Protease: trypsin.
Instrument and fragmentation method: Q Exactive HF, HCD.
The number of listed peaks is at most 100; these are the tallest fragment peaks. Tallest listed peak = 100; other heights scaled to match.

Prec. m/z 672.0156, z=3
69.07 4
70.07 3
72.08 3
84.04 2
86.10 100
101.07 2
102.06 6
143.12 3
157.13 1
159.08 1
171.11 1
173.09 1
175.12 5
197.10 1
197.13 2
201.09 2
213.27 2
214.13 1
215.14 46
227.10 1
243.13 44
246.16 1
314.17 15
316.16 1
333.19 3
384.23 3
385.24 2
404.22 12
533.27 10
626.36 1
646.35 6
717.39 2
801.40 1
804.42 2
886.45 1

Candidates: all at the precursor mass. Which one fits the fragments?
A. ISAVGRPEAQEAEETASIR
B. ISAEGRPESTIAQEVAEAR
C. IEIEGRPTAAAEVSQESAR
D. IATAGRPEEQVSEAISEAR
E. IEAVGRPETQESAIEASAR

Option E. Matching b and y ions: 1 for A, 2 for B, 5 for C, 3 for D and 13 for E.

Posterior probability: 90%
Explained peaks:
- immonium P, 70.07
- immonium V, 72.08
- immonium E-H2O, 84.04
- immonium L/I, 86.10
- immonium Q, 101.07
- immonium E, 102.06
- internal AV-CO, 143.12
- internal SA, 159.08
- internal AV, 171.11
- internal EA-CO, 173.09
- y1, 175.12
- internal EA, 201.09
- internal GR, 214.13
- a2, 215.14
- internal PE, 227.10
- b2, 243.13
- y2, 246.16
- b3, 314.17
- y3-NH3, 316.16
- y3, 333.19
- internal AVGR, 384.23
- y4, 404.22
- y5, 533.27
- b6, 626.36
- y6, 646.35
- y7, 717.39
- y15^2, 801.40
- y8, 804.42
- y17^2, 886.45